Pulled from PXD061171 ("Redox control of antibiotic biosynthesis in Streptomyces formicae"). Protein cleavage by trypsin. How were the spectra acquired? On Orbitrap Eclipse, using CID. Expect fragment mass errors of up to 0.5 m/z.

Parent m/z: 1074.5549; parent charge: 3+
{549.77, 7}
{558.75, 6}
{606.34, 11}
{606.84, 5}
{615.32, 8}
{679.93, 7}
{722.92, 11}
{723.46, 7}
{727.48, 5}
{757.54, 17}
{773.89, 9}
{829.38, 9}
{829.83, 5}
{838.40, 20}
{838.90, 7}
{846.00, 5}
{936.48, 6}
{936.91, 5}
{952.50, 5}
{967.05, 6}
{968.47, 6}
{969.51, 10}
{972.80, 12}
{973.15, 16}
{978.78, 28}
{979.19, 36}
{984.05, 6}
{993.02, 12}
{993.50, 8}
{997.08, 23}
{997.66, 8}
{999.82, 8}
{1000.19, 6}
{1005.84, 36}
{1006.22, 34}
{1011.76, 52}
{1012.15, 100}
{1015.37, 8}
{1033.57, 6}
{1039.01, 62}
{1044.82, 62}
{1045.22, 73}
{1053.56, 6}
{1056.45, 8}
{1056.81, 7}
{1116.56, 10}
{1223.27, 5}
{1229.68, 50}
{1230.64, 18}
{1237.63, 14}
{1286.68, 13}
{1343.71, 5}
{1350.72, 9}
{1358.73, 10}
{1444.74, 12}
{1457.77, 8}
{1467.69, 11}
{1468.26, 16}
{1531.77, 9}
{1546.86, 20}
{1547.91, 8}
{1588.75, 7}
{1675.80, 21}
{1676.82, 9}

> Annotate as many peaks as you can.
y9 1237.63, y10 1350.72, y12 1546.86, y12^2+ 773.89, y14^2+ 846.00, y17^2+ 968.47, y18^2+ 997.08, y19^2+ 1053.56, b4 727.48, b6 1015.37, b7 1116.56, b7^2+ 558.75, b8 1229.68, b8^2+ 615.32, b9 1286.68, b10 1343.71, b11 1444.74, b11^2+ 722.92, b12 1531.77, b13 1588.75, b14 1675.80, b14^2+ 838.40, b16^2+ 936.48, b17^2+ 993.02, b21^2+ 1223.27, b23^2+ 1467.69, y19-18^2+ 1044.82, b14-18^2+ 829.38, b17-18^2+ 984.05, b8 M+1 1230.64, y12 M+1 1547.91, b14 M+1 1676.82

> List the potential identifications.
(+304.21)-YTSAC(+57.02)QTIGGTSGSPVIDDETGK(+304.21)VVA, confident

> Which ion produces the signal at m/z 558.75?
The peak at m/z 558.75 is b7^2+: the first 7 residues (YTSACQT), charge 2+.

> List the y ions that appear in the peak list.
y9, y10, y12, y14, y17, y18 and y19.

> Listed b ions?
b4, b6, b7, b8, b9, b10, b11, b12, b13, b14, b16, b17, b21 and b23.